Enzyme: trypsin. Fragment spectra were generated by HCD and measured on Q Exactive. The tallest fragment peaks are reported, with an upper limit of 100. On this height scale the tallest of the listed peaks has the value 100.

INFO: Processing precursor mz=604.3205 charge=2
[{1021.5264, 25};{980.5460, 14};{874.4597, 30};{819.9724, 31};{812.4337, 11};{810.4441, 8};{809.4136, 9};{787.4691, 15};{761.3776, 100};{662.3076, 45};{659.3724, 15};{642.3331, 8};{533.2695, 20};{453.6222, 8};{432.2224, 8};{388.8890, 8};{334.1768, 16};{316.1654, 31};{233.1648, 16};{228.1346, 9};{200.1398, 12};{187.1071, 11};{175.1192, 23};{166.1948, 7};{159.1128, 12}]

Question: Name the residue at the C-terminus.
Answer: Arginine (R).

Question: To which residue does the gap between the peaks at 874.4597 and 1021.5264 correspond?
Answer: The separation is 147.0667, consistent with phenylalanine (F) at residue mass 147.0684.

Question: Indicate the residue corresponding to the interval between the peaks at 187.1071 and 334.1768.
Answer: Gap of 147.0697 observed, consistent with residue mass 147.0684 for phenylalanine (F).

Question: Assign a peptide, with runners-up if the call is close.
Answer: VSFIVETGEAR
Reliability: 99%
Runners-up: n/a

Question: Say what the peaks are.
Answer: 175.12 y1 | 432.22 y4 | 533.27 y5 | 662.31 y6 | 761.38 y7 | 874.46 y8 | 1021.53 y9 | 187.11 b2 | 334.18 b3 | 316.17 b3-H2O | 159.11 a2